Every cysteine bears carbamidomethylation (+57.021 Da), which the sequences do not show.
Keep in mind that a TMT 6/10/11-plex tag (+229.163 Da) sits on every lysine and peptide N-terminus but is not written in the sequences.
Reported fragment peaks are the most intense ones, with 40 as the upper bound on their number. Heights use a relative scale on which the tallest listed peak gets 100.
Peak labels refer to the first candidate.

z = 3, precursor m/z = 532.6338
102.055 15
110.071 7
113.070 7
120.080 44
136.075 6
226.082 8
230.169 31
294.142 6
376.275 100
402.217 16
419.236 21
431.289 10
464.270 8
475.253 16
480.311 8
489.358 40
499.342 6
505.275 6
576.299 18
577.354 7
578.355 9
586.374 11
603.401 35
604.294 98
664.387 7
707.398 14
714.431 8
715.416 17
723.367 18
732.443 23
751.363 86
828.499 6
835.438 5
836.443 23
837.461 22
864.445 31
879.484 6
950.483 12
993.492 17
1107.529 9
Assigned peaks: 376.28 y1 +K, 489.36 y2 +I, 603.40 y3 +N, 732.44 y4 +E, 475.25 b2 +MN, 604.29 b3 +E, 751.36 b4 +F, 864.45 b5 +L, 993.49 b6 +E, 1107.53 b7 +N, 586.37 y3-NH3, 714.43 y4-H2O, 715.42 y4-NH3, 828.50 y5-NH3, 576.30 a3, 723.37 a4, 102.06 imm(E), 120.08 imm(F), 230.17 cleaved tag
Best hit: MNEFLENIK (firm)
Chemical formula: C66[13C]8H120N14[15N]2O20S; Calculated monoisotopic mass: 1594.8795 Da; Mass error: +0.1 ppm; Backbone bonds with an ion: 7 of 8; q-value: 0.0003; Protein: NIPSNAP domain-containing protein (NIPSNAP3B, A0ABI7WQD2); Position in protein: 49-57; Protein's organism: Felis catus; Observed mass: 1594.880 Da

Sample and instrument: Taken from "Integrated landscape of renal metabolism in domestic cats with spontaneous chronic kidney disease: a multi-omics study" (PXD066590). This one is from Felis catus. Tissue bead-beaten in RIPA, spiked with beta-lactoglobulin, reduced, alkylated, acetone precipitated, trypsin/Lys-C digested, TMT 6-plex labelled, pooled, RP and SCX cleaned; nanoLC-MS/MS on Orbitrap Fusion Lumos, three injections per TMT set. Conditions of this sample: material: kidney cortex. Cleaved with trypsin. For these measurements the instrument was Orbitrap Fusion Lumos.